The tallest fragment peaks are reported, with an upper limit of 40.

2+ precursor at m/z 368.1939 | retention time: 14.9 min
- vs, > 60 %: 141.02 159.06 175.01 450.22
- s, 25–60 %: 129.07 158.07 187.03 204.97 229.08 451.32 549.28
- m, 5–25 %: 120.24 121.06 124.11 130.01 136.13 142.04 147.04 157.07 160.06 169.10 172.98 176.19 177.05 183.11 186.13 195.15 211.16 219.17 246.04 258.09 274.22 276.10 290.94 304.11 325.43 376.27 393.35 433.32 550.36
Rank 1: GEVGFAR (0.98)
Calculated monoisotopic mass: 734.3711 Da; Precursor mass error: +2.9 ppm; Share of listed intensity explained: 57%; Backbone bonds with an ion: 4 of 6; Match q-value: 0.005; From protein: Fc gamma binding protein (FCGBP, A0A8D1ZJ65); Observed mass: 734.373 Da
Marked peaks:
- 157.07: y1-H2O+
- 158.07: y1-NH3+
- 159.06: a2+
- 169.10: b2-H2O+
- 175.01: y1+
- 187.03: b2+
- 229.08: y2-NH3+
- 246.04: y2+
- 258.09: a3+
- 450.22: y4+
- 451.32: y4+ M+1
- 549.28: y5+
- 550.36: y5+ M+1

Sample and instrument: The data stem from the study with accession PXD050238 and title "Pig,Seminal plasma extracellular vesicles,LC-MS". The sample was prepared from Sus scrofa domesticus. Conditions of this sample: strain: Yorkshire; material: seminal plasma extracellular vesicles; extract: ultracentrifugation-isolated vesicles, urea lysis, FASP trypsin digest. Proteolytic enzyme: trypsin. Run on Orbitrap Fusion, fragmented with HCD. Expect fragment mass errors of up to 0.5 m/z.